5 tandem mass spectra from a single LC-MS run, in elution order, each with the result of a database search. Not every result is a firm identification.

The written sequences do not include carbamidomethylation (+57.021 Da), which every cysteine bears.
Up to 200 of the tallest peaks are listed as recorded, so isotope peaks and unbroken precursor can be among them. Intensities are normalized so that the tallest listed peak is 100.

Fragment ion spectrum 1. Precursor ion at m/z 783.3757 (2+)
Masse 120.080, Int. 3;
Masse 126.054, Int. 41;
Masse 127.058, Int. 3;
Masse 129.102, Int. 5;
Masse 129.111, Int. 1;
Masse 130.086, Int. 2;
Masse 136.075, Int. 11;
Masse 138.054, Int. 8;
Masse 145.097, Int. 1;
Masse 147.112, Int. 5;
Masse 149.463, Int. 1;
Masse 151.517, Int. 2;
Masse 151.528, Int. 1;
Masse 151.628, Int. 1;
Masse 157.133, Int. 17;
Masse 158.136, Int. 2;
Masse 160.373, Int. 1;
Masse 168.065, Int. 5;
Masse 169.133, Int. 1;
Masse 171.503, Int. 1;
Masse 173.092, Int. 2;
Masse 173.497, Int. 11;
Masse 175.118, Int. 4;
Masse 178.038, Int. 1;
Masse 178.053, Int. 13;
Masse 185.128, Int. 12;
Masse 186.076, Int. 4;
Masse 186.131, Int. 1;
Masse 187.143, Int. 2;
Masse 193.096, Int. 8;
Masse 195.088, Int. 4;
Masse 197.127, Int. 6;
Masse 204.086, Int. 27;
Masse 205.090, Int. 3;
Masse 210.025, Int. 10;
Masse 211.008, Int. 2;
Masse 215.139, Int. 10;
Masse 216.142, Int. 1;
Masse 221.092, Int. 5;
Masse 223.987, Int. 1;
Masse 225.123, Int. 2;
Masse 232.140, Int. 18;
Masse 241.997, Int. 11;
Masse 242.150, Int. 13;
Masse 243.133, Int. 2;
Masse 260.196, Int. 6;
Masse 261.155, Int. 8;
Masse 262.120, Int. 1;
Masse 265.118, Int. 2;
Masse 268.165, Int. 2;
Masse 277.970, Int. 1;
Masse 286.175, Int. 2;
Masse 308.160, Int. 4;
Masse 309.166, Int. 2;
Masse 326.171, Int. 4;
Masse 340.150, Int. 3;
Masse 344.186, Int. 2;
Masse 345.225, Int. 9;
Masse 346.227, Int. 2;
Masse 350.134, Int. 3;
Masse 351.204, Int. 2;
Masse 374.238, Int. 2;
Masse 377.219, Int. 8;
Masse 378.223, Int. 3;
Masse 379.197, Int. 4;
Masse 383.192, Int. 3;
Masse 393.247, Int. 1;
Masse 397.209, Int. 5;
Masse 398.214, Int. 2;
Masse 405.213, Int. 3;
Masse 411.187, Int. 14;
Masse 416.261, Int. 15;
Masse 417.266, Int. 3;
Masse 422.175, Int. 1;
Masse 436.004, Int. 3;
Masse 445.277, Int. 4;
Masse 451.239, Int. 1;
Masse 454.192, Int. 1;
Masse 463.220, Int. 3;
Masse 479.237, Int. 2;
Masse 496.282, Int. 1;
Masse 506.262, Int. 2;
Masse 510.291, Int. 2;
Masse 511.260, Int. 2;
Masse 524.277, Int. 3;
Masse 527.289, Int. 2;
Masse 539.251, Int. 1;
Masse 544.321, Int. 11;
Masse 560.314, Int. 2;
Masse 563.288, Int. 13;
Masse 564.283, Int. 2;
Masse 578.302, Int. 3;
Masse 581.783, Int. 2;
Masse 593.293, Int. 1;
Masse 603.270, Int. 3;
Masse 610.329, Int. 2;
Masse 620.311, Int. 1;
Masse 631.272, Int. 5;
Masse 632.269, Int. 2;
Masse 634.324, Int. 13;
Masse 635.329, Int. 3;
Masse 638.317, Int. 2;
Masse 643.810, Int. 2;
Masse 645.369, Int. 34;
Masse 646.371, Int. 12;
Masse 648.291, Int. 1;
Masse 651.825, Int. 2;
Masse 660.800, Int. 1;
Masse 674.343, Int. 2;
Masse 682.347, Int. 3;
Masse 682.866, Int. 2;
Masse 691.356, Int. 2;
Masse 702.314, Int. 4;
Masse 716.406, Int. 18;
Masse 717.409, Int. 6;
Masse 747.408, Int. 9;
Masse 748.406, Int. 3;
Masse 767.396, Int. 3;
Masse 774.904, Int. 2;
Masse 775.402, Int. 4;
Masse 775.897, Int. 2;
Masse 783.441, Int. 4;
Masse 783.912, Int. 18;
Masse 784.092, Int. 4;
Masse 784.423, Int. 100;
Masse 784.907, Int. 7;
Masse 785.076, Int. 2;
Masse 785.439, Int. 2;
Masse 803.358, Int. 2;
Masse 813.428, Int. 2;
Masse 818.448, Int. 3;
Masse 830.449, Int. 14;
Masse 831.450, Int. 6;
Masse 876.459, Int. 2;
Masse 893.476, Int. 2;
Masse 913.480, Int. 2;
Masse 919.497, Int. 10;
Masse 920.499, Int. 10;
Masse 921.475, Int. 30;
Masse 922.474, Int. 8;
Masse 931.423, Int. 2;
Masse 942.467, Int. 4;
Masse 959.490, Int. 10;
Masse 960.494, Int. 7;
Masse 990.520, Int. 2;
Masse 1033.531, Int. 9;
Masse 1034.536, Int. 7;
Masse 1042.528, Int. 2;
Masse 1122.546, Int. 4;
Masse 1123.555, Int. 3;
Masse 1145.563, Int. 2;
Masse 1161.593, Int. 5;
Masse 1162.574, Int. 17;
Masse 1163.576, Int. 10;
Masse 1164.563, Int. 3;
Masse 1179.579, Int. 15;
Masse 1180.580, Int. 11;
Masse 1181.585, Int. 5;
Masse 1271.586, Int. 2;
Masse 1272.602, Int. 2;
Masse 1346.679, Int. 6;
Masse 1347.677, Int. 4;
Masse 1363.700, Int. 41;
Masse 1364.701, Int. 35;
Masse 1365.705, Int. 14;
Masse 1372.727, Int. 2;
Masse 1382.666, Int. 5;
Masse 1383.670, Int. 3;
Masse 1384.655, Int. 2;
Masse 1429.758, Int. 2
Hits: unidentified

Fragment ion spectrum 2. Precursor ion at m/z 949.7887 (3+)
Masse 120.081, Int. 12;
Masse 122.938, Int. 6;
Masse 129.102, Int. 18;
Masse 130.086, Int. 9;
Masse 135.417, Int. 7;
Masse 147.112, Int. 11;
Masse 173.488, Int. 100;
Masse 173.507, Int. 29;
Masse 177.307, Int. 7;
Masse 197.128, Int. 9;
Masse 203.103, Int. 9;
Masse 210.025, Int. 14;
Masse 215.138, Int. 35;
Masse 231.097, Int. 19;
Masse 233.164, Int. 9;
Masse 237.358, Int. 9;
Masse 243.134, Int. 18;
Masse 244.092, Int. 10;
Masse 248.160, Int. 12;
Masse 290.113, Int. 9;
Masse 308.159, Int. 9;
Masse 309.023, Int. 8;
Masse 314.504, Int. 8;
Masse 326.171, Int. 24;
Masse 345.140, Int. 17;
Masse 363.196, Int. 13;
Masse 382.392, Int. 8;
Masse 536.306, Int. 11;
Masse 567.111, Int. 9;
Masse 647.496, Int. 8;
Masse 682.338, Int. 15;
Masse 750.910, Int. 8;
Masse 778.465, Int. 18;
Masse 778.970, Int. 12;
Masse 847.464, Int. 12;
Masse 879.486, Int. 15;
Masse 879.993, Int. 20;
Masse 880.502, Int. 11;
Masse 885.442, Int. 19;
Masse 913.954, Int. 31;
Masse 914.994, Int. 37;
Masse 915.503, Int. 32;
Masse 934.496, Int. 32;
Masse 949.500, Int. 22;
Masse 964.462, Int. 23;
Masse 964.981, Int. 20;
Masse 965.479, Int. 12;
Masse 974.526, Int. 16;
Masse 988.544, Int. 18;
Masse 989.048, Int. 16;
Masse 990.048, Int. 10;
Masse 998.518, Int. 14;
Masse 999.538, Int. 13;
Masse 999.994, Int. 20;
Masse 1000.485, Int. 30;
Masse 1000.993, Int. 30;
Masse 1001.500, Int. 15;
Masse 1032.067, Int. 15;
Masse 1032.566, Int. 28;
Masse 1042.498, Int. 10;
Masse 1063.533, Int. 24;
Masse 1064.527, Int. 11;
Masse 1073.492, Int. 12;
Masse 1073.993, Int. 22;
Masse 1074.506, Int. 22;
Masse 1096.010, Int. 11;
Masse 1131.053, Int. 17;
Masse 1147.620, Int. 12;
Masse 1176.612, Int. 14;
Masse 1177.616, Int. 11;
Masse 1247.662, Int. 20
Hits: unassigned

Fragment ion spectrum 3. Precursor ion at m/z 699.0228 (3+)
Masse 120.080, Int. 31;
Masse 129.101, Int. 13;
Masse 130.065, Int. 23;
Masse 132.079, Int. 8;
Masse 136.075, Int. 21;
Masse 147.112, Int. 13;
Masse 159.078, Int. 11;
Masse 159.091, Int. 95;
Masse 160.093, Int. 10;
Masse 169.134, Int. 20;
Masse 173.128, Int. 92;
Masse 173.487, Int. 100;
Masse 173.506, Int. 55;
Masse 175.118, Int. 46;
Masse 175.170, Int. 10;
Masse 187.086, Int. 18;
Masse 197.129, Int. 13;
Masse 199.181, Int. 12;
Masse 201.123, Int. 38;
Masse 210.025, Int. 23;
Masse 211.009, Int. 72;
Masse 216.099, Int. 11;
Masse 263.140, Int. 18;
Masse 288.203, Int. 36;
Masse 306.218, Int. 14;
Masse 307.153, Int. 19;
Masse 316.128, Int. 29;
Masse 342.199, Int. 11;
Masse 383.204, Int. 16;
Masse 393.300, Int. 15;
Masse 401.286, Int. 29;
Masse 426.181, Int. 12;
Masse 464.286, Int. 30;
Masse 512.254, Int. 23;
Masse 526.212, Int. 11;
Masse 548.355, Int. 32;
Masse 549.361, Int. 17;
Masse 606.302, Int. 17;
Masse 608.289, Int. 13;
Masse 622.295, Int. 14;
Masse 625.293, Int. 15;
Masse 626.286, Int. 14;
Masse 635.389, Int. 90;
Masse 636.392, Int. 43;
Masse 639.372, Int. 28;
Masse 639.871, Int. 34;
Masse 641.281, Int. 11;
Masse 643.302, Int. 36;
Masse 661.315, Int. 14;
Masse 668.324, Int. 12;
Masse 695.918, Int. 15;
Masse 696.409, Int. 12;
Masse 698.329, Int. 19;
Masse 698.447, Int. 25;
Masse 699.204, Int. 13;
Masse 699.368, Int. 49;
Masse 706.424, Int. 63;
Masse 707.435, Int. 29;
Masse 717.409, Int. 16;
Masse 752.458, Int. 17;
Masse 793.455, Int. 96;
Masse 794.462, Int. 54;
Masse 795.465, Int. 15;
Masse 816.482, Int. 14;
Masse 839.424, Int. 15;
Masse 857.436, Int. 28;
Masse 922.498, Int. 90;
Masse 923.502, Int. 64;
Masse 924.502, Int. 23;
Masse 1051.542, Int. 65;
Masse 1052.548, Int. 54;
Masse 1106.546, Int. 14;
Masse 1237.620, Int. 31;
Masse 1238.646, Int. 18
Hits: no reliable match
A peptide near this m/z would explain some peaks: TVSQSSAPVWEESASFLIR (3+, m/z 698.69): y1 175.118, b2 201.123, y2 288.203, y3 401.286, y4 548.355, y5 635.389, b7 661.315, y6 706.424, y7 793.455, b9 857.436, y8 922.498, y9 1051.542, y10 1237.620

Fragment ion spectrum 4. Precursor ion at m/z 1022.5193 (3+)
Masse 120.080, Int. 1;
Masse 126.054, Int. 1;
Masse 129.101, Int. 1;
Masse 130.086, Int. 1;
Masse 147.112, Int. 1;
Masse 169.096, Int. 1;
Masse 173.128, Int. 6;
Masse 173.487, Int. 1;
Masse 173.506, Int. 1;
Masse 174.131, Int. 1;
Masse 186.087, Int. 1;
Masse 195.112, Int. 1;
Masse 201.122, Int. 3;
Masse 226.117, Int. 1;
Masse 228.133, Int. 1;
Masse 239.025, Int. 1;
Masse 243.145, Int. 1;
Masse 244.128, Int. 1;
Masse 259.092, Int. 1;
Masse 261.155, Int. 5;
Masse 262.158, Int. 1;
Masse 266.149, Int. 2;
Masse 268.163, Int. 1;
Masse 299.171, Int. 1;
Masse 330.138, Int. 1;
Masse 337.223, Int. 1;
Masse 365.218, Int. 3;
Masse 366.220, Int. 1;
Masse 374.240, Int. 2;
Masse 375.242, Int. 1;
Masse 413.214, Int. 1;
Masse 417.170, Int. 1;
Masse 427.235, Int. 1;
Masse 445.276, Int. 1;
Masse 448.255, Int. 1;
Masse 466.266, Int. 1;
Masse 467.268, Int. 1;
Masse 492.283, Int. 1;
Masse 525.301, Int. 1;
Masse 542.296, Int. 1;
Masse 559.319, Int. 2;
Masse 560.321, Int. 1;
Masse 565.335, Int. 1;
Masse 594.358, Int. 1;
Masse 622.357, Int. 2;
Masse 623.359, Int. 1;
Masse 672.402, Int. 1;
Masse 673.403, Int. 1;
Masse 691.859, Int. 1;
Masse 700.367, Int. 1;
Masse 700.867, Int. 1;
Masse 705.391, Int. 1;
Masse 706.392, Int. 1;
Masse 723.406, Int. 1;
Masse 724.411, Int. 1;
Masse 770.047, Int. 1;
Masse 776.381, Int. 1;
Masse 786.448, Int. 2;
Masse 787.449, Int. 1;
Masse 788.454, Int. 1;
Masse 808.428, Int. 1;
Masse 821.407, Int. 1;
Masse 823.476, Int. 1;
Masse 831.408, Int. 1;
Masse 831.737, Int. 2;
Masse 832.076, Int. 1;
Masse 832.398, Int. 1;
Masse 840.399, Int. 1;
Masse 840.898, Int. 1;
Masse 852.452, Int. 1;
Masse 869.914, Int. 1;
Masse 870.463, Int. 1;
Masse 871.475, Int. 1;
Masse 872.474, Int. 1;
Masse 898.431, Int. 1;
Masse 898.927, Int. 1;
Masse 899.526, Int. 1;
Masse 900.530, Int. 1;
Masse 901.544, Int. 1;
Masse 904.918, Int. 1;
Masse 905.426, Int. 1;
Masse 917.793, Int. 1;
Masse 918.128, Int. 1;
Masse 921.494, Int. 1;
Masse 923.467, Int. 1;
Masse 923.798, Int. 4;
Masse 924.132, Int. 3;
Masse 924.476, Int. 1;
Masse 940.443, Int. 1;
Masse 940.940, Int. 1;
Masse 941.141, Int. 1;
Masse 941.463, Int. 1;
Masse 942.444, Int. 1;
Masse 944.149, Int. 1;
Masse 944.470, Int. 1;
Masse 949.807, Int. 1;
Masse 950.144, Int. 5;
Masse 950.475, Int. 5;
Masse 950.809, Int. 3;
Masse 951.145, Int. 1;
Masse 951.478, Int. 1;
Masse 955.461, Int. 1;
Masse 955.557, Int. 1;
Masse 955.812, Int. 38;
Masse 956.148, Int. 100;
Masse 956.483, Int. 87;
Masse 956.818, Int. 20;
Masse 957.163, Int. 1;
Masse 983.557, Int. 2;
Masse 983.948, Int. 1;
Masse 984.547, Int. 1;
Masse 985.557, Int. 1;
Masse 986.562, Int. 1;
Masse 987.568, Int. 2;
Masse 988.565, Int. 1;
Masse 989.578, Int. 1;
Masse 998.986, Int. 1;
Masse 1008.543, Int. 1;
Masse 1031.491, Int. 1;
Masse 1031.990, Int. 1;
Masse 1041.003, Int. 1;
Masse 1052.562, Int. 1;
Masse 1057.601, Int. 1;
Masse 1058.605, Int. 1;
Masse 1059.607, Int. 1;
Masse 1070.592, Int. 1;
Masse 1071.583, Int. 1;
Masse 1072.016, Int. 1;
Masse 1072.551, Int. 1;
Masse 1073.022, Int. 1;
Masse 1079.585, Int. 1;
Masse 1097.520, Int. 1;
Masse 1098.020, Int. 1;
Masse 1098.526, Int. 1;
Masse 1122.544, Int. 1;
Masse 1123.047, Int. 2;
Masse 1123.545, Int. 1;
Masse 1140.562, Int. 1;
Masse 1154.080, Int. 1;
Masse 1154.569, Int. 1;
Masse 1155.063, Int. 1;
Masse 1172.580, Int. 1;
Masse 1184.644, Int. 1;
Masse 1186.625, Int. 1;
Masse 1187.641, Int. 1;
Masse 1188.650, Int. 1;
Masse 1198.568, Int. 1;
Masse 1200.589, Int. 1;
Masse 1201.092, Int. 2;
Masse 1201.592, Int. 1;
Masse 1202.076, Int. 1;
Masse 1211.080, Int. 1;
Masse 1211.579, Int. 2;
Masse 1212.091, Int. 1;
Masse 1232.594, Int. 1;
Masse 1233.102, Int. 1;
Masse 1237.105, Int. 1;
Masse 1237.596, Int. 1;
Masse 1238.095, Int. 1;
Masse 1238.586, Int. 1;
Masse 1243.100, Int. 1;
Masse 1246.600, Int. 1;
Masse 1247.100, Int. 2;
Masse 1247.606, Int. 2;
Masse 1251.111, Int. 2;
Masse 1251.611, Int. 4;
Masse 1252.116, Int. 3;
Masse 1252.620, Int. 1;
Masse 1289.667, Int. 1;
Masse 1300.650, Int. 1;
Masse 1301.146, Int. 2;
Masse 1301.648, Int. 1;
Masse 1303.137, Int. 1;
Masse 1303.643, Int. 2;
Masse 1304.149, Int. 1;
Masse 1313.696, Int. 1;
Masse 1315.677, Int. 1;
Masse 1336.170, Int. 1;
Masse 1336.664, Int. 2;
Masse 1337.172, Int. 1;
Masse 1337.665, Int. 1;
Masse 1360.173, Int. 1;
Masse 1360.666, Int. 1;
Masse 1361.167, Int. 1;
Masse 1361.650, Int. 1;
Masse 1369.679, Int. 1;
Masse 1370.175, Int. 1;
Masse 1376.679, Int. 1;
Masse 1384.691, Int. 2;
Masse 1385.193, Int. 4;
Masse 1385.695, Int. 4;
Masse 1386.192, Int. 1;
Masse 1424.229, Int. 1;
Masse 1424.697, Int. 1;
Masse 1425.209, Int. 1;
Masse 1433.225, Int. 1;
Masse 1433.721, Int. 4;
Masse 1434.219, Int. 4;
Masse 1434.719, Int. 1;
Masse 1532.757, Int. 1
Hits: unassigned

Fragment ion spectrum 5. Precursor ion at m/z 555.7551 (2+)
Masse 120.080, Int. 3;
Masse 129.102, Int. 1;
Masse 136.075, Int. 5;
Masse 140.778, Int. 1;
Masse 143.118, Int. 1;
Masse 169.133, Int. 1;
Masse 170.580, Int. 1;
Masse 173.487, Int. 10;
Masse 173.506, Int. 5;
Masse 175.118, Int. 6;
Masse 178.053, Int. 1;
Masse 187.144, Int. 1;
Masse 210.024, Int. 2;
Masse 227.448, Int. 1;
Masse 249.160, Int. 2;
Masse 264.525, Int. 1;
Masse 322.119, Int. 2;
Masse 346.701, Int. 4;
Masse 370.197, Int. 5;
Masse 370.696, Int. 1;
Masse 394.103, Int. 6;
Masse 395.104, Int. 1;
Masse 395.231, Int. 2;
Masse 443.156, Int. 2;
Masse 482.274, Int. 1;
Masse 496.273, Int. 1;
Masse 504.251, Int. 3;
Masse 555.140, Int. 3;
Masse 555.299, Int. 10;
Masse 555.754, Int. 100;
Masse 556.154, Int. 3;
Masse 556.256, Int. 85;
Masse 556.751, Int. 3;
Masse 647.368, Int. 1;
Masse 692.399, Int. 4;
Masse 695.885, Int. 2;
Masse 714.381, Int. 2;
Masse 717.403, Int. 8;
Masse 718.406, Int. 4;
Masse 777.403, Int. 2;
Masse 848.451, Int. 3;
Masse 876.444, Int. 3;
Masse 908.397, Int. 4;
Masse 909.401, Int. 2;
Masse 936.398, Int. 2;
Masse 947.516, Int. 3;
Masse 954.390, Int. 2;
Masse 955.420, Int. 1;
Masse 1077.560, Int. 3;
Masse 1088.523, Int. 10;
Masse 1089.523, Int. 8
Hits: no confident match

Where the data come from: The sample was taken from Mus musculus. Digestion enzyme: trypsin. Fragmentation: HCD; instrument: Orbitrap Fusion Lumos.